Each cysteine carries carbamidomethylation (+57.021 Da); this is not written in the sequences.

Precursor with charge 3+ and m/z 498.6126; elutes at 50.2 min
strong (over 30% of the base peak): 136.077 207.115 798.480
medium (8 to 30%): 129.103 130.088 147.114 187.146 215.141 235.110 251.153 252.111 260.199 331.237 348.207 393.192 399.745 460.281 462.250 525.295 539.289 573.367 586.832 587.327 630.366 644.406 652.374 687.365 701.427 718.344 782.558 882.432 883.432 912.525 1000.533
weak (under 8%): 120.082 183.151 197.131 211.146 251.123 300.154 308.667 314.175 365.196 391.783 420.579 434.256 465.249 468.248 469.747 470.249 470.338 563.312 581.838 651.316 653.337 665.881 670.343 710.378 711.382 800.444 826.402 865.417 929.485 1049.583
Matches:
1. YAPLHNPGALQ(deam)AIK - near certain, 99%
Chemical formula: C69H108N18O19 | Error: +8.1 ppm | Residues whose order the peaks leave open: none
Peak annotations: immonium Y = 136.077; a2 = 207.115; y8 = 798.480; y9 = 912.525; y10++ = 525.295; y1 = 147.114; y12++ = 630.366; y1-H2O = 129.103; b2 = 235.110; int. HN = 252.111; int. PLHN = 462.250; y2 = 260.199; int. PLH = 348.207; y7 = 701.427; int. PGALQ(deam)A = 539.289; y3 = 331.237; y8++ = 399.745; y4 = 460.281; int. LH = 251.153; y1-NH3 = 130.088; y6 = 644.406; y5 = 573.367; int. PL-CO = 183.151; y10 = 1049.583; int. ALQ(deam) = 314.175; int. PGALQ(deam) = 468.248; y13++ = 665.881; y12+++ = 420.579; y11++ = 581.838; int. PL = 211.146; int. LHN = 365.196

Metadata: Proteolysis was carried out with trypsin. Spectra were recorded on Orbitrap Fusion Lumos using HCD fragmentation.